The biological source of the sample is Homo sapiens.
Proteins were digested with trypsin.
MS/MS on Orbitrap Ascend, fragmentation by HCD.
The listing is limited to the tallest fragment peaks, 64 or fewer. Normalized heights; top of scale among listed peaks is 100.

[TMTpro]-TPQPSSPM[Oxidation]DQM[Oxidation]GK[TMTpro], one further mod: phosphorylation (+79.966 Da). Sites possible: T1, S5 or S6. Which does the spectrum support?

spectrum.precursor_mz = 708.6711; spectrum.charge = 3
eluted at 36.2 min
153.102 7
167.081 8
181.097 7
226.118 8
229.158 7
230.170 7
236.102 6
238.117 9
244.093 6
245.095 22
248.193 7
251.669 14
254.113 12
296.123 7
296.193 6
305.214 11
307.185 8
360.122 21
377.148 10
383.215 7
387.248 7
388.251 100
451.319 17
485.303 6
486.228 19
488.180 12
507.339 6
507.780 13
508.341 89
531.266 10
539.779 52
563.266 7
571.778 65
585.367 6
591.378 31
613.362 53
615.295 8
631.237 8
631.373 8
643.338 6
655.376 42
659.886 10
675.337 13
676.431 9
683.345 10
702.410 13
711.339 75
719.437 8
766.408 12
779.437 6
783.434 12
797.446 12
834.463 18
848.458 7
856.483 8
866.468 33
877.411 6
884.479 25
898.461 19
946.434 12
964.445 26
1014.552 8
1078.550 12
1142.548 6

The signal assigned to b1 at 486.228 and b3 at 711.339 is compatible with T1 and not with S5. Ion(s) b1 at 486.228, y8++ at 615.295 and b3 at 711.339: match for T1, no match for S6. The modification is assigned to T1: [TMTpro]-T[Phospho]PQPSSPM[Oxidation]DQM[Oxidation]GK[TMTpro].

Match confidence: confident, 99%
Fragment assignments: 451.319 = y1 | 508.341 = y2 | 655.376 = y3 | 783.434 = y4 | 898.461 = y5 | 1142.548 = y7 | 571.778 = y7++ | 615.295 = y8++ | 486.228 = b1 | 711.339 = b3 | 591.378 = y3-CH4SO | 719.437 = y4-CH4SO | 766.408 = y4-NH3 | 834.463 = y5-CH4SO | 1078.550 = y7-CH4SO | 539.779 = y7-CH4SO++ | 563.266 = y7-NH3++ | 485.303 = b2-H3PO4 | 613.362 = b3-H3PO4 | 797.446 = b5-H3PO4 | 877.411 = b5-H2O | 884.479 = b6-H3PO4 | 964.445 = b6-H2O | 683.345 = a3 | 226.118 = internal PQ | 244.093 = internal DQ | 245.095 = internal PM[Oxidation] | 360.122 = internal PM[Oxidation]D | 488.180 = internal PM[Oxidation]DQ | 631.237 = internal PSSPM[Oxidation]D | 305.214 = intact tag